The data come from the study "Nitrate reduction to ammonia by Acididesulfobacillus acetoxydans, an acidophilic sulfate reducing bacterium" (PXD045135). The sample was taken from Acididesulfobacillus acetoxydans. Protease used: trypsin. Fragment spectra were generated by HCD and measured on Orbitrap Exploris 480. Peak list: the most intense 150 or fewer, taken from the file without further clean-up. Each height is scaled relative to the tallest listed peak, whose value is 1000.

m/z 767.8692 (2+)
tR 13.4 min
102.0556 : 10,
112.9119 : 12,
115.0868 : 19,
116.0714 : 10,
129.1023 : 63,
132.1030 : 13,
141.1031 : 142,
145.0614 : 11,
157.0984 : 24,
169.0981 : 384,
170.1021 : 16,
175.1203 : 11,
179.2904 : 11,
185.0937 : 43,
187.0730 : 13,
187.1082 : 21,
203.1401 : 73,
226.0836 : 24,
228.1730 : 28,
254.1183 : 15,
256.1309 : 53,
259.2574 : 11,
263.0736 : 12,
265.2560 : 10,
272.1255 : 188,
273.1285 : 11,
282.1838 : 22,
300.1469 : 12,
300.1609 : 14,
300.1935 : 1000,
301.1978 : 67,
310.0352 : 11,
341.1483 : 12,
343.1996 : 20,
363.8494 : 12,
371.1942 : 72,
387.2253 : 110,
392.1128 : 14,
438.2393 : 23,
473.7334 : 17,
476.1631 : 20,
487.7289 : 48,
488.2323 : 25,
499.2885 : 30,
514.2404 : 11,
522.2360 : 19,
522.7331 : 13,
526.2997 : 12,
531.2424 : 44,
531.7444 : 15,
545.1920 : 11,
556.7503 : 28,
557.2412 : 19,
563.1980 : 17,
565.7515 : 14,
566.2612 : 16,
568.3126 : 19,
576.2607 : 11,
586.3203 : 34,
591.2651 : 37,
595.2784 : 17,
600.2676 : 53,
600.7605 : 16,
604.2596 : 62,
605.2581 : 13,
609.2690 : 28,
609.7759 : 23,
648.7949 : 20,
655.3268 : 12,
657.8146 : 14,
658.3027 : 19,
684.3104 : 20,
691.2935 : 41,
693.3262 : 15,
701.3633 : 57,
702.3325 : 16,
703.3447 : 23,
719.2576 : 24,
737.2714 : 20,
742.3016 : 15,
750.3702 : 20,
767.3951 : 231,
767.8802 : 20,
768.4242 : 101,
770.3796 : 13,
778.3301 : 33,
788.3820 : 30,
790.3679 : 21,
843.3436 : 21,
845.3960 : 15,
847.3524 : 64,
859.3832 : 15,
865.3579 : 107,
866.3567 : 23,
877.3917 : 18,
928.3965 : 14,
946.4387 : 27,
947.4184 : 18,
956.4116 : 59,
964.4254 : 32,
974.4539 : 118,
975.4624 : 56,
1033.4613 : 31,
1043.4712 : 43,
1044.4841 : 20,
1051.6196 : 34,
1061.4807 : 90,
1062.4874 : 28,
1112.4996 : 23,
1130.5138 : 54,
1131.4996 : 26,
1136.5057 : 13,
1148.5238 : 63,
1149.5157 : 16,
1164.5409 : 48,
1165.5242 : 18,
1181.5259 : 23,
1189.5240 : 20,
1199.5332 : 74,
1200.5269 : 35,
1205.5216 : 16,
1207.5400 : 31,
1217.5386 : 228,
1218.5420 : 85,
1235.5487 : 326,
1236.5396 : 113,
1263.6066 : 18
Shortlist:
#1 GDVVKSDSGESSSPAL: secure
Explained intensity: 64%; Organism: Acididesulfobacillus acetoxydans; Precursor neutral mass: 1533.724 Da
Assigned peaks:
mz,ion
102.0556,imm(E)
132.1030,y1
141.1031,PA-CO internal
145.0614,a2
157.0984,SP-CO internal
169.0981,PA internal
170.1021,PA internal 13C
185.0937,SP internal
187.0730,GE internal
203.1401,y2
228.1730,VK internal
254.1183,b3-H2O
256.1309,SPA internal
272.1255,b3
273.1285,b3 13C
282.1838,y3-H2O
300.1935,y3
301.1978,y3 13C
343.1996,a4
371.1942,b4
387.2253,y4
487.7289,b10^2
488.2323,b10^2 13C
499.2885,b5
522.2360,b11-H2O^2
522.7331,b11-H2O^2 13C
531.2424,b11^2
531.7444,b11^2 13C
565.7515,b12-H2O^2
568.3126,b6-H2O
586.3203,b6
609.2690,b13-H2O^2
609.7759,b13-H2O^2 13C
693.3262,b15-H2O^2
702.3325,b15^2
770.3796,b8-H2O
788.3820,b8
845.3960,b9
974.4539,b10
975.4624,b10 13C
1043.4712,b11-H2O
1061.4807,b11
1062.4874,b11 13C
1130.5138,b12-H2O
1131.4996,b12-NH3
1148.5238,b12
1164.5409,y12
1217.5386,b13-H2O
1218.5420,b13-H2O 13C
1235.5487,b13
1263.6066,y13